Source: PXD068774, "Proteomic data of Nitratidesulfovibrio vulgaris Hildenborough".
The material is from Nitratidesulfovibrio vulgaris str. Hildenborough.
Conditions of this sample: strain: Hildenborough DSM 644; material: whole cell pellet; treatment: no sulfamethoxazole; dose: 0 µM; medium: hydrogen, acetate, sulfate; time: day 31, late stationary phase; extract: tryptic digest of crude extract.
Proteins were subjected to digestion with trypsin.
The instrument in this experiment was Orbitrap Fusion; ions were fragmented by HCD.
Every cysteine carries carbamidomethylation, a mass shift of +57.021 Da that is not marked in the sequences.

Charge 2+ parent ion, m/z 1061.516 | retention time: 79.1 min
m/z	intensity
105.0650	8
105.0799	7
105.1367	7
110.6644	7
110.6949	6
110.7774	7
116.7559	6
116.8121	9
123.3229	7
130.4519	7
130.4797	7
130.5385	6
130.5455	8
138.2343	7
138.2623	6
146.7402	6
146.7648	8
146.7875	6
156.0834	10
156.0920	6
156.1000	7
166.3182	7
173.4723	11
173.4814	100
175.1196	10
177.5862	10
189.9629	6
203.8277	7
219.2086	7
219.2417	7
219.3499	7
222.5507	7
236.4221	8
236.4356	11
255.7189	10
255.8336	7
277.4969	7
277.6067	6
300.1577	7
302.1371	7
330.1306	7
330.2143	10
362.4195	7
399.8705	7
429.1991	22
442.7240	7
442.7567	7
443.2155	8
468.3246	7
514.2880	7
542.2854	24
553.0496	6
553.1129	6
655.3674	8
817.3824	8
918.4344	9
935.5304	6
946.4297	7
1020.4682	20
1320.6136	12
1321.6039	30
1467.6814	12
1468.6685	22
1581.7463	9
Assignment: VAEEIIFSDVTTGAGNDIDR, highly likely, 90%
Molecular formula: C90H144N24O35 | Monoisotopic mass: 2121.0226 Da | Cleavages seen: 8 of 19 | Organism: Nitratidesulfovibrio vulgaris | Observed mass: 2121.017 Da | Order not fixed by the main ion series: V1-E3, S8-T11, G13-D19
Peaks accounted for:
ion	m/z
b(5)	542.2854
b(4)	429.1991
y(13)	1320.6136
y(14)	1467.6814
y(1)	175.1196
y(9)	918.4344
y(8)	817.3824
b(6)	655.3674
b(3)	300.1577
a(5)	514.2880